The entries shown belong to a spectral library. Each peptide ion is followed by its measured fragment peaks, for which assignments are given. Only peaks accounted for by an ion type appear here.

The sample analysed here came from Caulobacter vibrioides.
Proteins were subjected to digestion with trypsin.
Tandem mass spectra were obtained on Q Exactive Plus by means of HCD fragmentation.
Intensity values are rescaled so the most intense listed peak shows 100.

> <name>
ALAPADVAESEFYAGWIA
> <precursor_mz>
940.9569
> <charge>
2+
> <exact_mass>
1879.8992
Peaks
[136.0757, 18] imm. Y
[141.1016, 1] AP-CO internal
[157.1335, 7] a(2)
[159.0916, 100] imm. W
[169.0971, 2] AP internal
[185.1284, 17] b(2)
[203.1390, 16] y(2)
[216.1132, 8] GW-CO internal
[235.1075, 2] YA internal
[240.1337, 2] APA internal
[244.1079, 14] GW internal
[256.1654, 7] b(3)
[272.1755, 5] WI-CO internal
[283.1440, 1] FY-CO internal
[284.1237, 13] PAD internal
[286.1408, 1] ADV internal
[292.1291, 2] YAG internal
[300.1716, 2] WI internal
[311.1387, 1] FY internal
[315.1447, 8] AGW internal
[355.1602, 3] APAD internal
[357.1918, 3] GWI internal
[364.1501, 2] SEF internal
[383.1923, 8] PADV internal
[424.2573, 1] b(5)
[428.2290, 3] y(4)-H2O
[454.2292, 8] PADVA internal
[478.2089, 2] YAGW internal
[521.2716, 3] b(6)-H2O
[539.2766, 1] b(6)
[583.2720, 9] PADVAE internal
[610.3586, 2] a(7)
[620.3401, 2] b(7)-H2O
[638.3502, 5] b(7)
[709.3922, 2] b(8)
[838.4334, 3] b(9)
[1036.4901, 2] b(11)-H2O
[1054.5024, 4] b(11)
[1183.5549, 2] b(12)-H2O
[1201.5725, 5] b(12)
[1364.6353, 2] b(13)
[1492.6987, 4] b(15)
Probability correct: 99%

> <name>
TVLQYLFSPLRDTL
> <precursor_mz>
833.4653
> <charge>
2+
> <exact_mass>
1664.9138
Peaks
[173.1285, 100] a(2)
[201.1236, 96] b(2)
[242.1503, 51] LQ internal
[314.2076, 20] b(3)
[405.2147, 18] LQY internal
[714.4133, 50] y(6)
[801.4501, 66] y(7)
[948.5158, 98] y(8)
[1061.5934, 72] y(9)
[1224.6636, 71] y(10)
[1352.7290, 20] y(11)
[1465.8160, 14] y(12)
Probability correct: 99%

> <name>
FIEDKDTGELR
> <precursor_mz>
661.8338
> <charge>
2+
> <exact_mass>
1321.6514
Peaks
[120.0809, 48] imm. F
[175.1189, 8] y(1)
[233.1647, 100] a(2)
[243.1335, 5] IE internal
[261.1596, 30] b(2)
[288.2021, 26] y(2)
[467.2334, 5] y(8)++
[505.2320, 5] b(4)
[522.7504, 17] y(9)-H2O++
[531.7586, 7] y(9)++
[575.3103, 25] y(5)
[588.3001, 4] y(10)++
[690.3400, 20] y(6)
[818.4376, 22] y(7)
[933.4719, 23] y(8)
[1062.5017, 43] y(9)
Probability correct: 99%

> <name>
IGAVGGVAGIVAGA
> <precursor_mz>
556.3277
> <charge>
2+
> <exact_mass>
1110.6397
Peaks
[86.0971, 100] imm. L/I
[90.0557, 25] y(1)
[129.0659, 40] y(2)-H2O
[143.1177, 16] a(2)
[147.0762, 74] y(2)
[171.1125, 35] b(2)
[218.1136, 29] y(3)
[228.1339, 8] GAV internal
[242.1495, 14] b(3)
[270.1820, 3] GIV internal
[313.1873, 4] VGGV internal
[313.2211, 4] a(4)
[317.1819, 4] y(4)
[341.2174, 10] b(4)
[398.2375, 3] b(5)
[427.2651, 4] a(6)
[455.2607, 10] b(6)
[526.3331, 4] a(7)
[554.3254, 5] b(7)
[625.3634, 5] b(8)
[654.3896, 5] a(9)
[664.3794, 3] b(9)-H2O
[682.3851, 18] b(9)
[767.4713, 4] a(10)
[795.4653, 16] b(10)
Probability correct: 99%